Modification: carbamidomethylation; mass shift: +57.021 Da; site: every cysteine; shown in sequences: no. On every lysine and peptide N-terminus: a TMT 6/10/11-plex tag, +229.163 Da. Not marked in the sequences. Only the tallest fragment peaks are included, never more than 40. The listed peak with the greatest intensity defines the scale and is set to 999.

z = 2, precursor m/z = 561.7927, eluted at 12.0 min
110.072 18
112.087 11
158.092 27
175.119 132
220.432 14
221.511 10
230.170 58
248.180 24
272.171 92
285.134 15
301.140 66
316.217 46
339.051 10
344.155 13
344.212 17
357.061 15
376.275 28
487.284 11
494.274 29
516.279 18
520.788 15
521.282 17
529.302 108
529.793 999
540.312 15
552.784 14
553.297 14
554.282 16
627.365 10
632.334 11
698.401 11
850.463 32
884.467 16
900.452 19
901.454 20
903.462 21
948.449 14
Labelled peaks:
  175.119 y1 +R
  632.334 y6
  344.212 b1 +N
  948.449 b7
  158.092 y1-NH3
  344.155 y3-NH3
  627.365 b4-CH4SO
  698.401 b5-CH4SO
  884.467 b7-CH4SO
  316.217 a1
  529.793 precursor-CH4SO++
  552.784 precursor-H2O++
  112.087 imm. R-NH3
  230.170 tag ion
Rank 1: NM[+15.9949]SLAGER
Estimated confidence: 90%
Elemental formula: C42[13C]4H80N13[15N]O16S | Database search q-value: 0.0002 | Neutral mass: 1121.571 Da | Stretches of unproven order: S3-E7

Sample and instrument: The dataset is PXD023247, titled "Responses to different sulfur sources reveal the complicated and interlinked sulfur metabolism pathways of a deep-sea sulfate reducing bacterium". Sample from Oceanidesulfovibrio marinus. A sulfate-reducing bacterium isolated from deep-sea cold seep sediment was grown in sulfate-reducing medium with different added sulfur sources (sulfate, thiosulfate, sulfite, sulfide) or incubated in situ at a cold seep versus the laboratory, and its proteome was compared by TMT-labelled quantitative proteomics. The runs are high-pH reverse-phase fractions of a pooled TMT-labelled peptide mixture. Sample conditions: run type: fraction series; strain: CS1; material: cells. Proteins were cut into peptides with trypsin. Which instrument and fragmentation? Q Exactive Plus and HCD.